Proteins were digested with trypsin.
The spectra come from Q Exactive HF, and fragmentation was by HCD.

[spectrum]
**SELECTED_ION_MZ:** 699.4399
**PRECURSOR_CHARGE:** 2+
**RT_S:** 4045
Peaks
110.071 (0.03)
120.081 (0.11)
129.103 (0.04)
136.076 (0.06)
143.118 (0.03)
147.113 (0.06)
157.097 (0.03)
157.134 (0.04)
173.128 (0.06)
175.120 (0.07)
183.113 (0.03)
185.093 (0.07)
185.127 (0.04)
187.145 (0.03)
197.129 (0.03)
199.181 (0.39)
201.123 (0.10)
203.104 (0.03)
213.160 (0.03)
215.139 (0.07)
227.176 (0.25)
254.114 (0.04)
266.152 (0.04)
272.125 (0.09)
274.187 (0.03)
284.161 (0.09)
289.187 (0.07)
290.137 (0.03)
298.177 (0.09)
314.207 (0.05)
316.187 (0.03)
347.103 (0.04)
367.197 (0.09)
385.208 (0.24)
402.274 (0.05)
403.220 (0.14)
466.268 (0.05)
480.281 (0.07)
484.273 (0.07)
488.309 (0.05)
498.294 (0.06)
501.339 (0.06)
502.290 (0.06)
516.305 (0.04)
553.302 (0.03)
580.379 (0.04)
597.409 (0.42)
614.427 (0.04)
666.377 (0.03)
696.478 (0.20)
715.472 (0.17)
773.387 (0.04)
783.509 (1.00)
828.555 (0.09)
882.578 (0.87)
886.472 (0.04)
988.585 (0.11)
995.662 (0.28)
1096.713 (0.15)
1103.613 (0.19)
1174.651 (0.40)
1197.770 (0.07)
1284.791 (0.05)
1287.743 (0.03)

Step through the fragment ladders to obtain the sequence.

Precursor: m/z 699.4399; charge: 2+; neutral mass: 1396.865 Da.

Reading the y ions from the C-terminus, with water plus a proton (19.018) as the start:
y1 175.120: +156.102 = R
y2 274.187: +99.067 = V
y 597.409: +323.222 = a stretch of undetermined residues
y 696.478: +99.069 = V
y 783.509: +87.031 = S
y 882.578: +99.069 = V
y 995.662: +113.084 = L/I
y 1096.713: +101.051 = T
y 1284.791: +188.078 = possibly G + M, or S + T
What is left from the last y ion to MH+: 113.08 = L/I

Starting from a proton (1.007), the b series reads from the N-terminus:
b2 201.123: +200.116 = possibly L/I + S, or T + V
b4 403.220: +202.097 = possibly A + M, or T + T
b5 516.305: +113.085 = L/I

Across the two ladders, b 201.123 to the complement of y 1284.791: 87.03 = S
Across the two ladders, b 201.123 to the complement of y 1096.713: 101.04 = T

These singly charged ions give only part of the sequence: LSTTLVSV[323.222]VR. Mass does not tell L from I, so L stands for either.

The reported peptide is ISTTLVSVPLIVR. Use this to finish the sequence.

PLI weighs 323.221, for the gap of 323.222.
Its calculated mass is 1396.865 Da, and the precursor gives 1396.865.

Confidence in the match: 99%
Peaks accounted for: 175.120 y1, 274.187 y2, 597.409 y5, 696.478 y6, 783.509 y7, 882.578 y8, 995.662 y9, 1096.713 y10, 1284.791 y12, 201.123 b2, 403.220 b4, 516.305 b5, 580.379 y5-NH3, 183.113 b2-H2O, 284.161 b3-H2O, 385.208 b4-H2O, 498.294 b5-H2O, 173.128 a2, 488.309 a5, 185.093 int. TT-H2O, 187.145 int. TL-CO, 197.129 int. VP, 199.181 int. LI-CO, 203.104 int. TT, 213.160 int. LV, 215.139 int. TL, 227.176 int. LI, 272.125 int. STT-H2O, 290.137 int. STT, 298.177 int. TTL-H2O, 314.207 int. TLV, 316.187 int. TTL